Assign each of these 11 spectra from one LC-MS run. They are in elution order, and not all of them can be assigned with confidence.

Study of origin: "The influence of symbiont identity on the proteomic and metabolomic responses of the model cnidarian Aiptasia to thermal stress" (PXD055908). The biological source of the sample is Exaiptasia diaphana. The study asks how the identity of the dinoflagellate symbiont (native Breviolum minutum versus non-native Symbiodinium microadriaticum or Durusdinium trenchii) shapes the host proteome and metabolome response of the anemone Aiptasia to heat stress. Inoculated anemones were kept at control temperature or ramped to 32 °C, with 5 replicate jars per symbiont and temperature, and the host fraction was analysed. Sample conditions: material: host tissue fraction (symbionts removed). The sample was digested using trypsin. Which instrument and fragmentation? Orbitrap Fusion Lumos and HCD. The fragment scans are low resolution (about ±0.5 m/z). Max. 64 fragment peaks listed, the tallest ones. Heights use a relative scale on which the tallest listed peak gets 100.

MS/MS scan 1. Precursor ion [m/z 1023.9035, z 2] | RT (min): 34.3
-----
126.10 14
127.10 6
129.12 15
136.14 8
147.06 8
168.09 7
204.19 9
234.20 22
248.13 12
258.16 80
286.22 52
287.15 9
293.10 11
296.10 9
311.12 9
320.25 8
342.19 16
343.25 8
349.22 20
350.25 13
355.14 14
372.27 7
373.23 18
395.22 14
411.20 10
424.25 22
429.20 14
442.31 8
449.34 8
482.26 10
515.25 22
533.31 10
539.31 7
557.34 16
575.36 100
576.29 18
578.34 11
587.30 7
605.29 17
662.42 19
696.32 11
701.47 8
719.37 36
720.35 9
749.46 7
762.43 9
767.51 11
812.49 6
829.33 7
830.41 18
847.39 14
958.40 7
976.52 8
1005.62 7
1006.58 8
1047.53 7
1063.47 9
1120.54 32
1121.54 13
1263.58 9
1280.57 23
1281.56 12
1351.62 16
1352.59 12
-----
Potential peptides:
- (cam)-DLSC(cam)YAC(cam)GSEQGSPEDSK | 0.70
Measured neutral mass: 2045.792 Da
Ions assigned: 147.06 is y1 +K | 234.20 is y2 +S | 349.22 is y3 +D | 575.36 is y5 +PE | 662.42 is y6 +S | 719.37 is y7 +G | 847.39 is y8 +Q | 976.52 is y9 +E | 1063.47 is y10 +S | 1120.54 is y11 +G | 1280.57 is y12 +C(cam) | 1351.62 is y13 +A | 286.22 is b2 +(cam)-DL | 373.23 is b3 +S | 533.31 is b4 +C(cam) | 696.32 is b5 +Y | 767.51 is b6 +A | 129.12 is y1-H2O | 557.34 is y5-H2O | 701.47 is y7-H2O | 830.41 is y8-NH3 | 958.40 is y9-H2O | 1263.58 is y12-NH3 | 355.14 is b3-H2O | 515.25 is b4-H2O | 258.16 is a2 | 136.14 is immonium Y | 576.29 is y5 iso1 | 720.35 is y7 iso1 | 1121.54 is y11 iso1 | 1281.56 is y12 iso1 | 1352.59 is y13 iso1

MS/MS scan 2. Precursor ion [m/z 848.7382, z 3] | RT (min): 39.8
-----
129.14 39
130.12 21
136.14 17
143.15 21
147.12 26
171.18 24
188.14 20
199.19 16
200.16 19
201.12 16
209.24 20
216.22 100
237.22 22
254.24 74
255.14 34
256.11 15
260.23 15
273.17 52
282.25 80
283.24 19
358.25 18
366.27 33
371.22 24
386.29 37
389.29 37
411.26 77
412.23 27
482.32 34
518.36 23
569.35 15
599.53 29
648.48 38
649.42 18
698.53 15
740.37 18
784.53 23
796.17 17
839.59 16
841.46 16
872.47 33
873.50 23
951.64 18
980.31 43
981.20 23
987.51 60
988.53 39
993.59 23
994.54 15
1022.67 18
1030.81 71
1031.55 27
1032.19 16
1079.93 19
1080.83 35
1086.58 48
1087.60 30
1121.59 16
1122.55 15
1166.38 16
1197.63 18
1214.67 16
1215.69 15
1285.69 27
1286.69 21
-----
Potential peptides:
- NTGLVTGGQWNTH(cam)QGC(cam)QPYQIK | 0.65
Measured neutral mass: 2543.193 Da
Ions assigned: 147.12 is y1 +K | 260.23 is y2 +I | 648.48 is y5 +PYQ | 993.59 is y8 +GC(cam)Q | 1121.59 is y9 +Q | 951.64 is y15^2 | 980.31 is y16^2 +G | 1030.81 is y17^2 +T | 1079.93 is y18^2 +V | 216.22 is b2 +NT | 273.17 is b3 +G | 386.29 is b4 +L | 129.14 is y1-H2O | 199.19 is b2-NH3 | 569.35 is b6-NH3 | 796.17 is b15-H2O^2 | 188.14 is a2 | 358.25 is a4 | 136.14 is immonium Y | 649.42 is y5 iso1 | 994.54 is y8 iso1

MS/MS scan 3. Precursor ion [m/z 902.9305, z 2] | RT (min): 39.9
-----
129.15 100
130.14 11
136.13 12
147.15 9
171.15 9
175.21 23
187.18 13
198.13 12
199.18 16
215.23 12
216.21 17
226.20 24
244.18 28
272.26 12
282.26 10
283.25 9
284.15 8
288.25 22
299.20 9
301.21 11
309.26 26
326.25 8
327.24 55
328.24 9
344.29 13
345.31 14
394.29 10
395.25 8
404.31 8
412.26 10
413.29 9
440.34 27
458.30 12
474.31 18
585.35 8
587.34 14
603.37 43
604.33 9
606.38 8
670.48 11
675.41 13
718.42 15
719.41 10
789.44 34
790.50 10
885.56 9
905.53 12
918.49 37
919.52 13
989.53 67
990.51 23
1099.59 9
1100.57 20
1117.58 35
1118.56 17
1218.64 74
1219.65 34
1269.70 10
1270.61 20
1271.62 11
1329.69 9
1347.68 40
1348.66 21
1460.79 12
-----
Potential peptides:
- (cam)-VSTLETQAEADEGEIR | 0.70
Measured neutral mass: 1803.846 Da
Ions assigned: 175.21 is y1 +R | 288.25 is y2 +I | 474.31 is y4 +GE | 603.37 is y5 +E | 718.42 is y6 +D | 789.44 is y7 +A | 918.49 is y8 +E | 989.53 is y9 +A | 1117.58 is y10 +Q | 1218.64 is y11 +T | 1347.68 is y12 +E | 1460.79 is y13 +L | 244.18 is b2 +(cam)-VS | 345.31 is b3 +T | 458.30 is b4 +L | 587.34 is b5 +E | 585.35 is y5-H2O | 1099.59 is y10-H2O | 1100.57 is y10-NH3 | 1329.69 is y12-H2O | 226.20 is b2-H2O | 327.24 is b3-H2O | 440.34 is b4-H2O | 670.48 is b6-H2O | 129.15 is a1 | 216.21 is a2 | 604.33 is y5 iso1 | 790.50 is y7 iso1 | 919.52 is y8 iso1 | 990.51 is y9 iso1 | 1118.56 is y10 iso1 | 1219.65 is y11 iso1 | 1348.66 is y12 iso1

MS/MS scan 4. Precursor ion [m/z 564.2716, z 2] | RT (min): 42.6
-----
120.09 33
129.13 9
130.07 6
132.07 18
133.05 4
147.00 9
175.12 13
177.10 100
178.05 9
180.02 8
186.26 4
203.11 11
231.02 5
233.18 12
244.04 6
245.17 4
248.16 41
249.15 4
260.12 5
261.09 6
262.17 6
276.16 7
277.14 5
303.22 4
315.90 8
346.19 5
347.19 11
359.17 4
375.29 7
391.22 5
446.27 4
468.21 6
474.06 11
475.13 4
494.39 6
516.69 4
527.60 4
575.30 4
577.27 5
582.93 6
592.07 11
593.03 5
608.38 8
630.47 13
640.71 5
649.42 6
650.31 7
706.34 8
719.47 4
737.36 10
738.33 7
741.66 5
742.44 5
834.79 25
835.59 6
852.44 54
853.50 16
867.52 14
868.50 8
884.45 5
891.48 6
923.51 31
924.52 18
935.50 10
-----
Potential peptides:
- (cam)-FADENFSLK | 0.85
Chemical formula: C51H74N12O17; Measured neutral mass: 1126.529 Da
Ions assigned: 147.00 is y1 +K | 260.12 is y2 +L | 347.19 is y3 +S | 494.39 is y4 +F | 608.38 is y5 +N | 737.36 is y6 +E | 852.44 is y7 +D | 923.51 is y8 +A | 276.16 is b2 +(cam)-FA | 391.22 is b3 +D | 129.13 is y1-H2O | 719.47 is y6-H2O | 177.10 is a1 | 248.16 is a2 | 120.09 is immonium F | 853.50 is y7 iso1 | 924.52 is y8 iso1

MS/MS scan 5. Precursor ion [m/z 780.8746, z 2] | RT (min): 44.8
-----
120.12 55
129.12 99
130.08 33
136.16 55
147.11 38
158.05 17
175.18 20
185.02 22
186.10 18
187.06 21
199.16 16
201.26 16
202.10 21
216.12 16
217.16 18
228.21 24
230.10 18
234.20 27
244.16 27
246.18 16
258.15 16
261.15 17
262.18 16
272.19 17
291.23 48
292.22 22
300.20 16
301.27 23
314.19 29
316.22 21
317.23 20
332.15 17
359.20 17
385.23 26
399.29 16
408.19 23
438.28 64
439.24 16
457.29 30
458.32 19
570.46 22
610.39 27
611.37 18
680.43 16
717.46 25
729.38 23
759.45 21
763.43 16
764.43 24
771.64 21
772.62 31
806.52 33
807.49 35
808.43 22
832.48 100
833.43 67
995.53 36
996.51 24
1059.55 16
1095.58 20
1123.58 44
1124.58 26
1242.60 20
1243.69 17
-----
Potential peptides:
- (cam)-RQDLFDYQFGSK | 0.65
- RQD(cam)LFDYQFGSK | 0.05
Measured neutral mass: 1559.735 Da
Ions assigned for the first candidate: 147.11 is y1 +K | 234.20 is y2 +S | 291.23 is y3 +G | 438.28 is y4 +F | 729.38 is y6 +YQ | 610.39 is y10^2 | 457.29 is b3 +(cam)-RQD | 570.46 is b4 +L | 717.46 is b5 +F | 832.48 is b6 +D | 995.53 is b7 +Y | 1123.58 is b8 +Q | 129.12 is y1-H2O | 217.16 is y2-NH3 | 314.19 is a2 | 1095.58 is a8 | 120.12 is immonium F | 136.16 is immonium Y | 833.43 is b6 iso1 | 996.51 is b7 iso1 | 1124.58 is b8 iso1

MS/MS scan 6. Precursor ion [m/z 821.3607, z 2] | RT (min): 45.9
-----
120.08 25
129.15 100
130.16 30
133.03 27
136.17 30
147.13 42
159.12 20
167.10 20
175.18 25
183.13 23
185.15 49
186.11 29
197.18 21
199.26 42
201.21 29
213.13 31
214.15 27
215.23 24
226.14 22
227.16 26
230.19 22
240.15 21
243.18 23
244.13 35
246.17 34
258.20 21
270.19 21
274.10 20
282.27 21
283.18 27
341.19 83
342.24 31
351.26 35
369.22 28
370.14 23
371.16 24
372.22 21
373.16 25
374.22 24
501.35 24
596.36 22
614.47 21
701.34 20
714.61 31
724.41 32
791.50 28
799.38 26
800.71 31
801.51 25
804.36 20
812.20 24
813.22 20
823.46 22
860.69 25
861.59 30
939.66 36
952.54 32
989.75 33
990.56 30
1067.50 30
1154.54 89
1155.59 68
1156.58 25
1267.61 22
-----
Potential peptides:
- GGVC(cam)ISDEVQC(cam)GFGR selected as M+1 | 0.99
Chemical formula: C66H105N21O24S2; Taxon: Exaiptasia diaphana; Measured neutral mass: 1640.707 Da (M+1 peak)
Ions assigned: 175.18 is y1 +R | 596.36 is y5 | 724.41 is y6 +Q | 823.46 is y7 +V | 952.54 is y8 +E | 1067.50 is y9 +D | 1154.54 is y10 +S | 1267.61 is y11 +I | 714.61 is y12^2 +C(cam) | 812.20 is parent-H2O^2 | 120.08 is immonium F | 1155.59 is y10 iso1

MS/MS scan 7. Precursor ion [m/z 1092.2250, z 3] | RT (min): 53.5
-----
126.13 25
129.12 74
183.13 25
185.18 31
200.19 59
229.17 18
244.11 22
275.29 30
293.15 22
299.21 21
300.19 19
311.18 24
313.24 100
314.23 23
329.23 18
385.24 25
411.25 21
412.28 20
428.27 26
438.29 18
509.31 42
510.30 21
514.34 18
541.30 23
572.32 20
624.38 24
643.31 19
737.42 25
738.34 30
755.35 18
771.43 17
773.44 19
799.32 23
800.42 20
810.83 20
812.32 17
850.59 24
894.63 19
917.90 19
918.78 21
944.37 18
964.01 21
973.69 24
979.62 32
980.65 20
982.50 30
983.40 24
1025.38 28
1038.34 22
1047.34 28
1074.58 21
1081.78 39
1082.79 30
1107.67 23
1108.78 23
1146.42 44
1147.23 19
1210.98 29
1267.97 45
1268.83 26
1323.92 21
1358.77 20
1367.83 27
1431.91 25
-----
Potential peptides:
- IAQVEAQNEEAQQTIEQQQKELLDAYKK selected as M+1 | 0.95
Chemical formula: C140H229N39O51; Taxon: Exaiptasia diaphana; Measured neutral mass: 3273.653 Da (M+1 peak)
Ions assigned: 275.29 is y2 +KK | 438.29 is y3 +Y | 509.31 is y4 +A | 624.38 is y5 +D | 737.42 is y6 +L | 850.59 is y7 +L | 979.62 is y8 +E | 1107.67 is y9 +K | 917.90 is y15^2 | 982.50 is y16^2 +Q | 1081.78 is y18^2 +AQ | 1146.42 is y19^2 +E | 1210.98 is y20^2 +E | 1267.97 is y21^2 +N | 1431.91 is y24^2 +EAQ | 185.18 is b2 +IA | 313.24 is b3 +Q | 541.30 is b5 +VE | 129.12 is y1-H2O | 980.65 is y8 iso1

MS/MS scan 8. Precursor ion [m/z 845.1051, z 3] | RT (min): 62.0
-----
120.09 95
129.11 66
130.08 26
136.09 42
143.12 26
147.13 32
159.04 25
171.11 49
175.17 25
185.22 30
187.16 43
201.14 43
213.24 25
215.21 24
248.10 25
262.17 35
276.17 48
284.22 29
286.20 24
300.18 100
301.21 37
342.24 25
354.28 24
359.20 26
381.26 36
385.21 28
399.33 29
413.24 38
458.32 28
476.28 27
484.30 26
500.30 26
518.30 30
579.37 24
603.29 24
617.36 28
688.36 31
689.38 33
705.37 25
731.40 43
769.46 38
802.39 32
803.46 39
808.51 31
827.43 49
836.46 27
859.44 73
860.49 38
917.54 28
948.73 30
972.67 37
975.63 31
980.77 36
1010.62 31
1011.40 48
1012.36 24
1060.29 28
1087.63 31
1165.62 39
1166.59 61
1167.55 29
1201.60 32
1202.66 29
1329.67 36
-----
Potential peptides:
- IGELVADDFEKINDLGAGNGGVVTK selected as M+2 | 0.98
Chemical formula: C110H179N29O39; Measured neutral mass: 2532.293 Da (M+2 peak)
Ions assigned: 147.13 is y1 +K | 248.10 is y2 +T | 731.40 is y8 | 802.39 is y9 +A | 859.44 is y10 +G | 972.67 is y11 +L | 1087.63 is y12 +D | 1201.60 is y13 +N | 917.54 is y18^2 | 1010.62 is y20^2 +AD | 1060.29 is y21^2 +V | 171.11 is b2 +IG | 300.18 is b3 +E | 413.24 is b4 +L | 129.11 is y1-H2O | 143.12 is a2 | 385.21 is a4 | 484.30 is a5 | 120.09 is immonium F | 860.49 is y10 iso1 | 1202.66 is y13 iso1

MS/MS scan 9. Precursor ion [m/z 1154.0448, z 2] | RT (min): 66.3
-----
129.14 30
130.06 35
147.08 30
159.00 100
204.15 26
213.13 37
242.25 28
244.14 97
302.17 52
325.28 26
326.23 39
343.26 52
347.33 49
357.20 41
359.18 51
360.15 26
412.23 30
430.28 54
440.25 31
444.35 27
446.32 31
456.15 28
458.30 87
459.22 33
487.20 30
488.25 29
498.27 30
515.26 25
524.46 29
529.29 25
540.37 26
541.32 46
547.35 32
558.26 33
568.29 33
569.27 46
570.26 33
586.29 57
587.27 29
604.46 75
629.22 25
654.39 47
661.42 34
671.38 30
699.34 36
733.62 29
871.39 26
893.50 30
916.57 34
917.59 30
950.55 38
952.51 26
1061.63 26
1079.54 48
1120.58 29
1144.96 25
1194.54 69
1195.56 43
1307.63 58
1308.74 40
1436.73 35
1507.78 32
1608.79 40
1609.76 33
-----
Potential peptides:
- VGWDQITAELDE(cam)C(cam)EGTVTVK | 0.55
- VGWDQITAELDEC(cam)E(cam)GTVTVK | 0.20
Measured neutral mass: 2306.075 Da
Ions assigned for the first candidate: 147.08 is y1 +K | 347.33 is y3 +TV | 446.32 is y4 +V | 547.35 is y5 +T | 604.46 is y6 +G | 733.62 is y7 +E | 893.50 is y8 +C(cam) | 1079.54 is y9 +E(cam) | 1194.54 is y10 +D | 1307.63 is y11 +L | 654.39 is y11^2 | 1436.73 is y12 +E | 1507.78 is y13 +A | 1608.79 is y14 +T | 343.26 is b3 +VGW | 458.30 is b4 +D | 586.29 is b5 +Q | 699.34 is b6 +I | 871.39 is b8 +TA | 529.29 is y5-H2O | 1061.63 is y9-H2O | 325.28 is b3-H2O | 440.25 is b4-H2O | 568.29 is b5-H2O | 569.27 is b5-NH3 | 129.14 is a2 | 430.28 is a4 | 558.26 is a5 | 671.38 is a6 | 1144.96 is parent-H2O^2 | 159.00 is immonium W | 459.22 is b4 iso1 | 587.27 is b5 iso1 | 1195.56 is y10 iso1 | 1308.74 is y11 iso1 | 1609.76 is y14 iso1

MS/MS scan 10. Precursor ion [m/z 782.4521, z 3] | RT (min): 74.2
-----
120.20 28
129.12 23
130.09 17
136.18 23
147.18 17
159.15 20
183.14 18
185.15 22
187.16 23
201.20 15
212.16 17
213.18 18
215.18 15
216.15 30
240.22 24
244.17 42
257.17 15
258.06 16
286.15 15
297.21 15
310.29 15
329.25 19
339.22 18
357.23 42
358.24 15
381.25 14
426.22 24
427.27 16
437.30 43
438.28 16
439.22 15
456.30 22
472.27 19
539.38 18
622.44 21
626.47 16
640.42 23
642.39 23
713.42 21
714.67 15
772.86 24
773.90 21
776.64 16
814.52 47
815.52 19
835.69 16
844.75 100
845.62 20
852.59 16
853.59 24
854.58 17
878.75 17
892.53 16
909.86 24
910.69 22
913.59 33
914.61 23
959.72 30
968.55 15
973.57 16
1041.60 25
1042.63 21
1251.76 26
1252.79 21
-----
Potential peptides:
- (cam)-SVLVTTPPIEPLQVTATVLGPR | 0.65
Measured neutral mass: 2344.334 Da
Ions assigned: 329.25 is y3 +GPR | 642.39 is y6 +TVL | 713.42 is y7 +A | 814.52 is y8 +T | 913.59 is y9 +V | 1041.60 is y10 +Q | 1251.76 is y12 +PL | 626.47 is y12^2 | 844.75 is y16^2 | 244.17 is b2 +(cam)-SV | 357.23 is b3 +L | 456.30 is b4 +V | 835.69 is y16-H2O^2 | 339.22 is b3-H2O | 539.38 is b5-H2O | 640.42 is b6-H2O | 216.15 is a2 | 852.59 is b8 or b16^2 | 776.64 is parent-H2O^3 | 815.52 is y8 iso1 | 914.61 is y9 iso1 | 1042.63 is y10 iso1 | 1252.79 is y12 iso1

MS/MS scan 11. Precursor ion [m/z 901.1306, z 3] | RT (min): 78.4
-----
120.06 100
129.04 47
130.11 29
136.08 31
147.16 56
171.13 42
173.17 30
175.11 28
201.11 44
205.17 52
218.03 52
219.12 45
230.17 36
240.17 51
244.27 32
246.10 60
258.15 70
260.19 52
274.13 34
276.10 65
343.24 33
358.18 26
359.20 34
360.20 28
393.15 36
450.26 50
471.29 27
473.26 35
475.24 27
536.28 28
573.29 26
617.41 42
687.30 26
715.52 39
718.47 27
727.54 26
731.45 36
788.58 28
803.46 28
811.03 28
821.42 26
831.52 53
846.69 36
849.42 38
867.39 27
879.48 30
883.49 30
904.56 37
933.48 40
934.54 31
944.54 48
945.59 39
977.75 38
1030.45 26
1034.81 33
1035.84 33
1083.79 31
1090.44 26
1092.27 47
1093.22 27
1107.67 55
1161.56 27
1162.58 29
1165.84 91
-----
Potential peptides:
- LGSLFDNFDLNNDKYLTIEEVLK selected as M+1 | 0.95
Chemical formula: C123H190N28O40; Taxon: Exaiptasia diaphana; Measured neutral mass: 2700.370 Da (M+1 peak)
Ions assigned: 147.16 is y1 +K | 260.19 is y2 +L | 359.20 is y3 +V | 617.41 is y5 +EE | 831.52 is y7 +TI | 944.54 is y8 +L | 1107.67 is y9 +Y | 846.69 is y14^2 | 977.75 is y16^2 +FD | 1034.81 is y17^2 +N | 1092.27 is y18^2 +D | 1165.84 is y19^2 +F | 171.13 is b2 +LG | 258.15 is b3 +S | 471.29 is y4-NH3 | 240.17 is b3-H2O | 788.58 is b14-H2O^2 | 1162.58 is b20-H2O^2 | 230.17 is a3 | 120.06 is immonium F | 136.08 is immonium Y